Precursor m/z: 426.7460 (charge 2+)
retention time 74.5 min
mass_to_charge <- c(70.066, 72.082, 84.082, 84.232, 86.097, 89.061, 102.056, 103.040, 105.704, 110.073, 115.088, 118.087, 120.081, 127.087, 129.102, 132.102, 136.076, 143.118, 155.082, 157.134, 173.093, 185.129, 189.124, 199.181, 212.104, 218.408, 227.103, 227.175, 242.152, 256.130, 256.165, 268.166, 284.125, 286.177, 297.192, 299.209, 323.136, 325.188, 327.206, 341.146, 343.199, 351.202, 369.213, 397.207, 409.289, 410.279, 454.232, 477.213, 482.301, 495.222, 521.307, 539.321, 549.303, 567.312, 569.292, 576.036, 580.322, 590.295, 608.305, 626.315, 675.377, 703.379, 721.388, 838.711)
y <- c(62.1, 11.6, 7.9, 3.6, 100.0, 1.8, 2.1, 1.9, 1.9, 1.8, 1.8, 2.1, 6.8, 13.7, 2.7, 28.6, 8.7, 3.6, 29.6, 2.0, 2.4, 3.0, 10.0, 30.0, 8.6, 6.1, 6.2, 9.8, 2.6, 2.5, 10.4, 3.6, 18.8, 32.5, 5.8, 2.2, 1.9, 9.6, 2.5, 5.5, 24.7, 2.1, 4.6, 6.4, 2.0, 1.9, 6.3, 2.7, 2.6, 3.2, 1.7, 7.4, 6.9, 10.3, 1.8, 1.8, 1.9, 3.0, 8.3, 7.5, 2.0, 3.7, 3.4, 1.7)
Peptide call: LLGPEGPGL, probability 95%
PTMs: none
Elemental formula: C39H65N9O12
Monoisotopic mass: 851.4753 Da
Precursor error: +2.6 ppm
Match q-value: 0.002
Organism: Homo sapiens
Fragment assignments: 70.07 (immonium P); 86.10 (immonium L/I); 102.06 (immonium E); 127.09 (int(GP-CO)); 132.10 (y1); 155.08 (int(GP)); 189.12 (y2); 199.18 (a2); 212.10 (int(GPG)); 227.10 (int(PE)); 227.18 (b2); 268.17 (y3-H2O); 284.13 (int(GPE)); 286.18 (y3); 325.19 (y4-H2O); 341.15 (int(GPEG)); 343.20 (y4); 397.21 (int(LGPE)); 454.23 (y5-H2O); 539.32 (a6); 549.30 (b6-H2O); 567.31 (b6); 569.29 (y6); 608.31 (y7-H2O); 626.32 (y7); 703.38 (b8-H2O); 721.39 (b8)

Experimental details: Biological source: Homo sapiens. Sample details: extract: MHC class I immunoprecipitated peptides. Digestion protocol: none (no protease). Acquisition instrument: orbitrap.